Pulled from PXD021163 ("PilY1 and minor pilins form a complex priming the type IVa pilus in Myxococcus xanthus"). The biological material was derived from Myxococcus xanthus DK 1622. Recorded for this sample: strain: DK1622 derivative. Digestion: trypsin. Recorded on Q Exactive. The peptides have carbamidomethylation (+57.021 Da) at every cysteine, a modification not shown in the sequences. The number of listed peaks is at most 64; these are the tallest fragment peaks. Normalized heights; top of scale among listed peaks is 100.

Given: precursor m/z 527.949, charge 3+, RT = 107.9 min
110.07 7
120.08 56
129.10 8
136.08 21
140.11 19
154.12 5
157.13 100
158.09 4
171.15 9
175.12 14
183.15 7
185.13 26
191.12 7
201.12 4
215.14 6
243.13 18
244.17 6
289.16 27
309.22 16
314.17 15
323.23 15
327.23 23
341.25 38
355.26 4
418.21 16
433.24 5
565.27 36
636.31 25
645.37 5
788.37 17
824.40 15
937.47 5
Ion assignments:
y1	175.12
y3	289.16
y4	418.21
y5	565.27
y6	636.31
y8	824.40
y9	937.47
b2	185.13
y1-17	158.09
a2	157.13
int(LS)	201.12
int(LE-28)	215.14
int(LE)	243.13
int(LEA)	314.17
immonium F	120.08
Peptide call: AILEAFLSTAFEGGR, 98%
Formula: C72H112N18O22
Calculated monoisotopic mass: 1580.8199 Da
Matched intensity: 63%
Backbone bonds with an ion: 8 of 14
Residues the ladder does not order: A1-I2, L3-F6, S8-T9